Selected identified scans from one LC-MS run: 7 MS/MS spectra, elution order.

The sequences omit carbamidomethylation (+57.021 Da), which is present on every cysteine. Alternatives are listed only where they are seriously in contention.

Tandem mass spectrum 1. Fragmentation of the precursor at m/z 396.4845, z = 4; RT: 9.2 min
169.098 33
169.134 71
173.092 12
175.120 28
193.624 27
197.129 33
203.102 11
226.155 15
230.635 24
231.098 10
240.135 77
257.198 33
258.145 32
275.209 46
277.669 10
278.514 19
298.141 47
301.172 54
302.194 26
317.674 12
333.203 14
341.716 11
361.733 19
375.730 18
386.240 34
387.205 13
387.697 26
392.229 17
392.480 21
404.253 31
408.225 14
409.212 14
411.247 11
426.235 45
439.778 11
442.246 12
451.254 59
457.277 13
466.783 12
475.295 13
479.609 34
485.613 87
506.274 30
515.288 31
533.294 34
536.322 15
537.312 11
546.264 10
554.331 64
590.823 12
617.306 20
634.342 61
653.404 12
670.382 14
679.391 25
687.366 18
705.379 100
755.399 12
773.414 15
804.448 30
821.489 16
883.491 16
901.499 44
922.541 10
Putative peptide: KPAEKKPVATEEKK
Posterior probability: 99%
Labelled peaks:
169.098 33 internal PA
169.134 71 internal PV-CO
173.092 12 internal AT
175.120 28 ?
193.624 27 y3-H2O^2
197.129 33 internal PV
203.102 11 internal TE-CO
226.155 15 b2
230.635 24 ?
231.098 10 internal TE
240.135 77 ?
257.198 33 y2-H2O
258.145 32 y4-H2O^2
275.209 46 y2
277.669 10 b5^2
278.514 19 ?
298.141 47 internal PAE
301.172 54 y8^3
302.194 26 ?
317.674 12 y5^2
333.203 14 b6-NH3^2
341.716 11 b6^2
361.733 19 ?
375.730 18 ?
386.240 34 y3-H2O
387.205 13 ?
387.697 26 ?
392.229 17 parent-NH3^4
392.480 21 parent-NH3^4 M+1
404.253 31 y3
408.225 14 b4-H2O
409.212 14 b4-NH3
411.247 11 ?
426.235 45 b4
439.778 11 b8^2
442.246 12 y8-H2O^2
451.254 59 y8^2
457.277 13 internal AEKK
466.783 12 b9-NH3^2
475.295 13 b9^2
479.609 34 b13^3
485.613 87 y13^3
506.274 30 ?
515.288 31 y4-H2O
533.294 34 y4
536.322 15 b5-H2O
537.312 11 ?
546.264 10 ?
554.331 64 b5
590.823 12 ?
617.306 20 ?
634.342 61 y5
653.404 12 ?
670.382 14 y12-H2O^2
679.391 25 y12^2
687.366 18 y6-H2O
705.379 100 y6
755.399 12 ?
773.414 15 ?
804.448 30 y7
821.489 16 ?
883.491 16 y8-H2O
901.499 44 y8
922.541 10 ?

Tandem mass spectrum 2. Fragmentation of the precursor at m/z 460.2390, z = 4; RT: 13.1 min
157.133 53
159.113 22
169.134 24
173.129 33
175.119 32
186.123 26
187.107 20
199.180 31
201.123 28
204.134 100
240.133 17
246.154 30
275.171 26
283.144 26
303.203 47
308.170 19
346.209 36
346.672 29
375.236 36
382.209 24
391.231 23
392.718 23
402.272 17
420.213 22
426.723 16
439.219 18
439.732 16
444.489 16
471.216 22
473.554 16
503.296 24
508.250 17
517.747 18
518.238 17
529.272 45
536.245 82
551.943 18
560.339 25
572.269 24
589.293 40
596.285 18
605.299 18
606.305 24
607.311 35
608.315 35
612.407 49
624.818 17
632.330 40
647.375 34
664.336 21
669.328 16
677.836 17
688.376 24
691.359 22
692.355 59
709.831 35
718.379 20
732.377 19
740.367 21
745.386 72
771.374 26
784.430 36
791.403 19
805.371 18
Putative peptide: ALRM[Oxidation]SGGDHIHSGTVVGK
Posterior probability: 99%
Labelled peaks:
157.133 53 a2
159.113 22 ?
169.134 24 ?
173.129 33 ?
175.119 32 ?
186.123 26 y2-H2O
187.107 20 y2-NH3
199.180 31 ?
201.123 28 ?
204.134 100 y2
240.133 17 ?
246.154 30 ?
275.171 26 ?
283.144 26 ?
303.203 47 y3
308.170 19 ?
346.209 36 ?
346.672 29 ?
375.236 36 ?
382.209 24 ?
391.231 23 ?
392.718 23 y8^2
402.272 17 y4
420.213 22 ?
426.723 16 ?
439.219 18 ?
439.732 16 ?
444.489 16 ?
471.216 22 b9^2
473.554 16 ?
503.296 24 ?
508.250 17 ?
517.747 18 ?
518.238 17 ?
529.272 45 ?
536.245 82 ?
551.943 18 y16^3
560.339 25 y6
572.269 24 ?
589.293 40 ?
596.285 18 b11^2
605.299 18 ?
606.305 24 ?
607.311 35 ?
608.315 35 ?
612.407 49 ?
624.818 17 ?
632.330 40 ?
647.375 34 y7
664.336 21 ?
669.328 16 ?
677.836 17 ?
688.376 24 ?
691.359 22 ?
692.355 59 ?
709.831 35 b14-H2O^2
718.379 20 ?
732.377 19 ?
740.367 21 b8-CH4SO
745.386 72 ?
771.374 26 ?
784.430 36 y8
791.403 19 ?
805.371 18 ?

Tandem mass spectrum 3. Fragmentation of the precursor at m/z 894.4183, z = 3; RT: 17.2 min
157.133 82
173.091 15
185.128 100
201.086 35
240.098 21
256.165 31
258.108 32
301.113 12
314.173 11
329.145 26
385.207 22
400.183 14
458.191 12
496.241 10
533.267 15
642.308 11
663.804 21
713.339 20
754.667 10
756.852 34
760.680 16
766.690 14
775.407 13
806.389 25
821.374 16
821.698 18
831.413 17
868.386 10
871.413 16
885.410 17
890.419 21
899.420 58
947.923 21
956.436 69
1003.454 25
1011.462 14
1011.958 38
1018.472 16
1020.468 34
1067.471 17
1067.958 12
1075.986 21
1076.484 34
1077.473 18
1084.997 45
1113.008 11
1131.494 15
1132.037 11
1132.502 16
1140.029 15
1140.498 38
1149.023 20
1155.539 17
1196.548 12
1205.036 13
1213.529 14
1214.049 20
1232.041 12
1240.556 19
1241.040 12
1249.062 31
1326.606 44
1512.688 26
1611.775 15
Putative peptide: AIAEQEQNGEVSVGNHQDELNNSAK
Posterior probability: 99%
Labelled peaks:
157.133 82 a2
173.091 15 internal AE-CO
185.128 100 b2
201.086 35 internal AE
240.098 21 internal EQ-H2O
256.165 31 b3
258.108 32 internal EQ
301.113 12 internal NGE
314.173 11 internal IAE
329.145 26 internal AEQ
385.207 22 b4
400.183 14 internal NGEV
458.191 12 internal AEQE
496.241 10 b5-NH3
533.267 15 y5
642.308 11 b6
663.804 21 y12^2
713.339 20 y13^2
754.667 10 ?
756.852 34 y14^2
760.680 16 ?
766.690 14 ?
775.407 13 ?
806.389 25 y15^2
821.374 16 ?
821.698 18 ?
831.413 17 ?
868.386 10 ?
871.413 16 ?
885.410 17 ?
890.419 21 y8
899.420 58 y17^2
947.923 21 y18-NH3^2
956.436 69 y18^2
1003.454 25 ?
1011.462 14 y19-H2O^2
1011.958 38 y19-NH3^2
1018.472 16 y9
1020.468 34 y19^2
1067.471 17 ?
1067.958 12 ?
1075.986 21 y20-H2O^2
1076.484 34 y20-NH3^2
1077.473 18 ?
1084.997 45 y20^2
1113.008 11 ?
1131.494 15 ?
1132.037 11 ?
1132.502 16 ?
1140.029 15 ?
1140.498 38 y21-NH3^2
1149.023 20 y21^2
1155.539 17 y10
1196.548 12 ?
1205.036 13 y22-NH3^2
1213.529 14 ?
1214.049 20 ?
1232.041 12 ?
1240.556 19 y23-NH3^2
1241.040 12 ?
1249.062 31 y23^2
1326.606 44 y12
1512.688 26 ?
1611.775 15 y15

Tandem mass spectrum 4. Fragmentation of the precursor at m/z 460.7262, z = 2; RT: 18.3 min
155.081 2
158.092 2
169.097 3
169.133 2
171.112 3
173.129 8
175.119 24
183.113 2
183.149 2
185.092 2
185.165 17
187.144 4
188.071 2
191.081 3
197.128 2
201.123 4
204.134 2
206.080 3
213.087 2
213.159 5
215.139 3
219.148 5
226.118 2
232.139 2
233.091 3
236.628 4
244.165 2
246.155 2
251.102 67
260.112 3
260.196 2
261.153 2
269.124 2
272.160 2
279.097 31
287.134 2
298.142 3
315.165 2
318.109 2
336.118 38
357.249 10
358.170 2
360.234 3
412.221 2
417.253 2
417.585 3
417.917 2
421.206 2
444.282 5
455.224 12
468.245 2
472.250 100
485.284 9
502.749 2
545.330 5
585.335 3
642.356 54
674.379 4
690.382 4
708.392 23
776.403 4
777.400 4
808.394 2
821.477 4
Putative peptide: DYGIPAER
Posterior probability: 95%
Labelled peaks:
155.081 2 ?
158.092 2 y1-NH3
169.097 3 internal PA
169.133 2 ?
171.112 3 internal GI
173.129 8 ?
175.119 24 y1
183.113 2 ?
183.149 2 ?
185.092 2 ?
185.165 17 ?
187.144 4 ?
188.071 2 ?
191.081 3 ?
197.128 2 ?
201.123 4 ?
204.134 2 ?
206.080 3 ?
213.087 2 ?
213.159 5 ?
215.139 3 ?
219.148 5 ?
226.118 2 ?
232.139 2 ?
233.091 3 ?
236.628 4 y4^2
244.165 2 ?
246.155 2 ?
251.102 67 a2
260.112 3 ?
260.196 2 ?
261.153 2 ?
269.124 2 ?
272.160 2 ?
279.097 31 b2
287.134 2 y2-NH3
298.142 3 internal PAE
315.165 2 ?
318.109 2 b3-H2O
336.118 38 b3
357.249 10 ?
358.170 2 y3-NH3
360.234 3 ?
412.221 2 ?
417.253 2 ?
417.585 3 ?
417.917 2 ?
421.206 2 ?
444.282 5 ?
455.224 12 y4-NH3
468.245 2 ?
472.250 100 y4
485.284 9 ?
502.749 2 ?
545.330 5 ?
585.335 3 y5
642.356 54 y6
674.379 4 ?
690.382 4 ?
708.392 23 ?
776.403 4 ?
777.400 4 ?
808.394 2 ?
821.477 4 ?

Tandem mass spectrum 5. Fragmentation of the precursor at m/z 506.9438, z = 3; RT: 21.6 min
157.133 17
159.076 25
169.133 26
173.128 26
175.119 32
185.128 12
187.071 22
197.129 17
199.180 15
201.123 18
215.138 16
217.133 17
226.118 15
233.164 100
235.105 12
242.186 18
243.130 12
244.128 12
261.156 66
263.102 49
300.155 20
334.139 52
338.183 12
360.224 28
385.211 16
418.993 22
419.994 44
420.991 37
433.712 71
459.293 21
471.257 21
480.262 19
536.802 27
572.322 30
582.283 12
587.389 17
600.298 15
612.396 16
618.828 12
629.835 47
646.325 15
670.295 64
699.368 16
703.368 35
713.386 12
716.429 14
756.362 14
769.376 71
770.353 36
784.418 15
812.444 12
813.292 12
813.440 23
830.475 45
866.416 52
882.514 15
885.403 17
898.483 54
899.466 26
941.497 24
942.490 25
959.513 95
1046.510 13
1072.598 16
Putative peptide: IFDAIENEKVVNK
Posterior probability: 99%
Labelled peaks:
157.133 17 ?
159.076 25 ?
169.133 26 ?
173.128 26 ?
175.119 32 ?
185.128 12 ?
187.071 22 ?
197.129 17 ?
199.180 15 ?
201.123 18 ?
215.138 16 ?
217.133 17 ?
226.118 15 ?
233.164 100 a2
235.105 12 ?
242.186 18 ?
243.130 12 ?
244.128 12 y2-NH3
261.156 66 b2
263.102 49 ?
300.155 20 internal DAI
334.139 52 internal FDA
338.183 12 ?
360.224 28 y3
385.211 16 ?
418.993 22 ?
419.994 44 ?
420.991 37 ?
433.712 71 ?
459.293 21 y4
471.257 21 y8-H2O^2
480.262 19 y8^2
536.802 27 y9^2
572.322 30 y10^2
582.283 12 ?
587.389 17 y5
600.298 15 ?
612.396 16 ?
618.828 12 ?
629.835 47 b11^2
646.325 15 ?
670.295 64 ?
699.368 16 ?
703.368 35 y12^2
713.386 12 ?
716.429 14 y6
756.362 14 ?
769.376 71 ?
770.353 36 ?
784.418 15 ?
812.444 12 ?
813.292 12 ?
813.440 23 y7-NH3
830.475 45 y7
866.416 52 ?
882.514 15 ?
885.403 17 ?
898.483 54 ?
899.466 26 ?
941.497 24 y8-H2O
942.490 25 y8-NH3
959.513 95 y8
1046.510 13 ?
1072.598 16 y9

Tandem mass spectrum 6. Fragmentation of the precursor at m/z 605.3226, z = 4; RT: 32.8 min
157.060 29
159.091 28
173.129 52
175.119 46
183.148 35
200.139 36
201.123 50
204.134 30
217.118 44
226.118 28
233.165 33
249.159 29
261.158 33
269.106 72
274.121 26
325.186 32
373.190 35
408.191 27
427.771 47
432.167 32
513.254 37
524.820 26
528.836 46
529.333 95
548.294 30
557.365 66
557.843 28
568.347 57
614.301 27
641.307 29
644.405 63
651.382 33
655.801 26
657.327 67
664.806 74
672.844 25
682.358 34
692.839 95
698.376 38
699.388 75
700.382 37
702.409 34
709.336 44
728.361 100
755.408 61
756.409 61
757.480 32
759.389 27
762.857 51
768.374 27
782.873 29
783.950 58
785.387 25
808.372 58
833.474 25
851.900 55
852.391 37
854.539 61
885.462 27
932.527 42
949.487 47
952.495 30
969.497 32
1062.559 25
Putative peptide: SDSHLTETRFDKFPLSPLSLK
Posterior probability: 90%
Labelled peaks:
157.060 29 ?
159.091 28 ?
173.129 52 ?
175.119 46 ?
183.148 35 ?
200.139 36 ?
201.123 50 ?
204.134 30 ?
217.118 44 ?
226.118 28 ?
233.165 33 ?
249.159 29 ?
261.158 33 ?
269.106 72 ?
274.121 26 ?
325.186 32 ?
373.190 35 ?
408.191 27 ?
427.771 47 y8^2
432.167 32 ?
513.254 37 ?
524.820 26 ?
528.836 46 ?
529.333 95 ?
548.294 30 ?
557.365 66 y5
557.843 28 ?
568.347 57 ?
614.301 27 ?
641.307 29 ?
644.405 63 ?
651.382 33 ?
655.801 26 ?
657.327 67 ?
664.806 74 ?
672.844 25 ?
682.358 34 ?
692.839 95 ?
698.376 38 ?
699.388 75 ?
700.382 37 ?
702.409 34 ?
709.336 44 b12^2
728.361 100 ?
755.408 61 ?
756.409 61 ?
757.480 32 y7
759.389 27 ?
762.857 51 ?
768.374 27 ?
782.873 29 b13^2
783.950 58 ?
785.387 25 ?
808.372 58 ?
833.474 25 ?
851.900 55 ?
852.391 37 ?
854.539 61 y8
885.462 27 ?
932.527 42 ?
949.487 47 ?
952.495 30 ?
969.497 32 ?
1062.559 25 ?

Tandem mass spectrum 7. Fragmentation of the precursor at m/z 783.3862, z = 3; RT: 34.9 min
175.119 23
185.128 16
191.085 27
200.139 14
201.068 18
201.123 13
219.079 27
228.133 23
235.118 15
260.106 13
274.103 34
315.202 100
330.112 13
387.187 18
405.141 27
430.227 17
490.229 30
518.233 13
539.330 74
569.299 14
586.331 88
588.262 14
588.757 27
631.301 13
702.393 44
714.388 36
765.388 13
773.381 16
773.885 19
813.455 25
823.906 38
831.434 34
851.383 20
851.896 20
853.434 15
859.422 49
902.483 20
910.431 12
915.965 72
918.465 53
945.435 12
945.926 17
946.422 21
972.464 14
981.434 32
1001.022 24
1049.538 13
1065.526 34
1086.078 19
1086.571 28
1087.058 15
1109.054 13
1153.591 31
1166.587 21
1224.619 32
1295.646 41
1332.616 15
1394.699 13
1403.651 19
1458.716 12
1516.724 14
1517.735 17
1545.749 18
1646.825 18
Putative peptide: MSEGIIATSYSAGDKFFIDPAK
Posterior probability: 99%
Labelled peaks:
175.119 23 ?
185.128 16 ?
191.085 27 a2
200.139 14 y2-H2O
201.068 18 b2-H2O
201.123 13 y2-NH3
219.079 27 b2
228.133 23 ?
235.118 15 ?
260.106 13 ?
274.103 34 internal SEG
315.202 100 y3
330.112 13 b3-H2O
387.187 18 internal SEGI
405.141 27 b4
430.227 17 y4
490.229 30 a5
518.233 13 b5
539.330 74 ?
569.299 14 y10^2
586.331 88 ?
588.262 14 ?
588.757 27 ?
631.301 13 b6
702.393 44 ?
714.388 36 ?
765.388 13 ?
773.381 16 y14^2
773.885 19 y14^2 M+1
813.455 25 ?
823.906 38 y15^2
831.434 34 ?
851.383 20 ?
851.896 20 ?
853.434 15 ?
859.422 49 y16^2
902.483 20 ?
910.431 12 ?
915.965 72 y17^2
918.465 53 ?
945.435 12 ?
945.926 17 ?
946.422 21 ?
972.464 14 ?
981.434 32 ?
1001.022 24 y19^2
1049.538 13 ?
1065.526 34 y20^2
1086.078 19 ?
1086.571 28 ?
1087.058 15 ?
1109.054 13 y21^2
1153.591 31 ?
1166.587 21 ?
1224.619 32 ?
1295.646 41 y12
1332.616 15 ?
1394.699 13 ?
1403.651 19 ?
1458.716 12 y13
1516.724 14 ?
1517.735 17 ?
1545.749 18 y14
1646.825 18 y15

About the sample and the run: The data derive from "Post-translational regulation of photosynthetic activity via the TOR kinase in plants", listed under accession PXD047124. The sample was taken from Nicotiana benthamiana. The study asks how TOR kinase regulates the chloroplast ppGpp synthase RSH3. Proteomic runs in Nicotiana benthamiana leaves test proximity labelling of proteins by TurboID-LST8 against a TurboID-YFP control (with or without co-expressed RSH3-GFP, 30 min or 2 h biotin). They also map phosphosites on immunoprecipitated RSH3 N-terminal region-GFP after TOR inhibition with AZD-8055 or a mock control. The proteins were cleaved with trypsin. Spectra were acquired by HCD fragmentation; the instrument was Q Exactive.